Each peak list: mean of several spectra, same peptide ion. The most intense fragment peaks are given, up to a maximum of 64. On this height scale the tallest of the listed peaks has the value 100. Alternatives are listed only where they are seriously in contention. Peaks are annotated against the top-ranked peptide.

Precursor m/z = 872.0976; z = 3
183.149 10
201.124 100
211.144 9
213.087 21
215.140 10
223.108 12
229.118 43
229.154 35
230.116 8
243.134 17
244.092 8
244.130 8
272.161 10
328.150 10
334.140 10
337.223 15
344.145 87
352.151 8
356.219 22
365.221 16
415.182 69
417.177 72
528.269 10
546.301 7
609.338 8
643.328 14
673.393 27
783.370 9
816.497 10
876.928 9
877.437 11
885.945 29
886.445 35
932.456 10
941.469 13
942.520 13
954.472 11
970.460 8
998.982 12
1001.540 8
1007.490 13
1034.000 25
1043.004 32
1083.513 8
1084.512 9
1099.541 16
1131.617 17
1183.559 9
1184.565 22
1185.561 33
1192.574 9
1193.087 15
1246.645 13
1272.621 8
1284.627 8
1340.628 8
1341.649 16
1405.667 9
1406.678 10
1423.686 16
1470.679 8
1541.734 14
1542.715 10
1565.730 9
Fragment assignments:
- 201.12: a2
- 229.12: b2
- 344.15: b3
- 415.18: b4
- 528.27: b5
- 816.50: y7
- 1131.62: y9
- 1246.65: y10
Proposed peptide: DLDAIANEPLHY(ox)DWEALRESIK [0.90]
Modifications: oxidation on Y12; Elemental formula: C116H176N30O39; Intensity explained: 30%; Order taken from the database: D1-L2, A6-Y12, W14-E15, A16-K22

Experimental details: The sample is from Escherichia coli. The method of fragmentation was HCD.